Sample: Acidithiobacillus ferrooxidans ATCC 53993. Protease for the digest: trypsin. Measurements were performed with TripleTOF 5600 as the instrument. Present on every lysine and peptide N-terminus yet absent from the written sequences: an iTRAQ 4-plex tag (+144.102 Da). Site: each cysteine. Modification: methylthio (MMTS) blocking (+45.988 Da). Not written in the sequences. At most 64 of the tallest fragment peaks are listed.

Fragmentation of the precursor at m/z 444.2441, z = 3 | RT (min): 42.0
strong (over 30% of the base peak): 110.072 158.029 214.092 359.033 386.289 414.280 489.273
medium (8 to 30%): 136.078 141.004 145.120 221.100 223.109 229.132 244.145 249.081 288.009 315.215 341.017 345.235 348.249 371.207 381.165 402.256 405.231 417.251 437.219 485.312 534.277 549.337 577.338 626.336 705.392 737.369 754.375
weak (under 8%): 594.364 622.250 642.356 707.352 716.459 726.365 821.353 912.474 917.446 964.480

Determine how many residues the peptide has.
The peptide has 11 residues.

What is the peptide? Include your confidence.
LGVYQHSGVAR - 0.99

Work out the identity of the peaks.
immonium H at 110.072, immonium Y at 136.078, y2-NH3 at 229.132, b2 at 315.215, a3 at 386.289, b3 at 414.280, y5 at 489.273, b9-H2O++ at 534.277, b4 at 577.338, y6 at 626.336, b5 at 705.392, y7-NH3 at 737.369, y7 at 754.375, b7-NH3 at 912.474, y8 at 917.446

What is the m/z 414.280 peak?
The m/z 414.280 peak is b3, meaning the first 3 residues (LGV), charge 1+.

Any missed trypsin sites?
Zero missed sites.

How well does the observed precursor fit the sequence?
The calculated m/z is 444.2498, so the error is -12.8 ppm.